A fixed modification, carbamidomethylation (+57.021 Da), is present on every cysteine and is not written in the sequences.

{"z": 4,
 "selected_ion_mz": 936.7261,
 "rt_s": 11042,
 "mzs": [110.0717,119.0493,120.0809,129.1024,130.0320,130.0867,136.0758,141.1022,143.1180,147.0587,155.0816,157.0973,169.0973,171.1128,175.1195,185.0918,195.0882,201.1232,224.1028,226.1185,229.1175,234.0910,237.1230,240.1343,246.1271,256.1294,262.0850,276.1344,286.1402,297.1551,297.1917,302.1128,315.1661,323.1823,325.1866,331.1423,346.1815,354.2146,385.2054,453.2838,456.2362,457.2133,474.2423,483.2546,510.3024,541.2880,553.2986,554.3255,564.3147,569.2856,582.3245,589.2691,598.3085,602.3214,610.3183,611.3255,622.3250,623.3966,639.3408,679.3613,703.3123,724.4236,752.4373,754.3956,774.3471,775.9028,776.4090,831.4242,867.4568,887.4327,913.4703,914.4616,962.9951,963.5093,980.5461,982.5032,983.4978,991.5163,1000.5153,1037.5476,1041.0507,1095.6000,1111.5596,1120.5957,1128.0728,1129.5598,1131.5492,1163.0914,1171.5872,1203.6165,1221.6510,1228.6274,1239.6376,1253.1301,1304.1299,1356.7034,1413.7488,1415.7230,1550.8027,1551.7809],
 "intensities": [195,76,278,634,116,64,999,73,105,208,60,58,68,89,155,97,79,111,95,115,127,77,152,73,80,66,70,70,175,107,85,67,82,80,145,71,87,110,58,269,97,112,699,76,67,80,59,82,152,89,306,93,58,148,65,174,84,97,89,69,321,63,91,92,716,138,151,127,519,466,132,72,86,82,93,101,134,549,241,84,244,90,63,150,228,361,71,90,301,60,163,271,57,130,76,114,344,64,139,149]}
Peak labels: 175.12 y1, 346.18 y3, 474.24 y4, 589.27 y5, 703.31 y6, 774.35 y7, 887.43 y8, 1000.52 y9, 1129.56 y10, 1228.63 y11, 1413.75 y13, 1550.80 y14, 775.90 y14++, 913.47 y16++, 963.00 y17++, 991.52 y18++, 1041.05 y19++, 1111.56 y31+++, 457.21 y4-NH3, 982.50 y9-H2O, 983.50 y9-NH3, 831.42 y15-NH3++, 129.10 int. VG-CO, 143.12 int. GI-CO, 157.10 int. VG, 171.11 int. GI, 195.09 int. HG, 201.12 int. ID-CO, 229.12 int. ID, 276.13 int. FQ, 286.14 int. GID, 323.18 int. HGK, 110.07 Imm-H, 120.08 Imm-F, 136.08 Imm-Y, 776.41 y14++ isotope
Ranked matches:
  (ac)-AKGIAIGIDLGTTYSCVGVFQHGKVEIIANDQGNR: 0.90
Molecular formula: C163H263N47O52S | Calculated monoisotopic mass: 3742.9101 Da | Mass error: -9.3 ppm | Intensity explained: 55% | Protein: Heat shock 70 kDa protein 1-like (HSPA1L, P34931)

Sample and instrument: The material is from Homo sapiens. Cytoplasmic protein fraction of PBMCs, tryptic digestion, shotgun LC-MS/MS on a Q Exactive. Sample conditions: material: peripheral blood mononuclear cells; treatment: inflammatory stimulation; extract: cytoplasmic protein fraction; method: Q Exactive, shotgun LC-MS/MS. The experiment used HCD for fragmentation.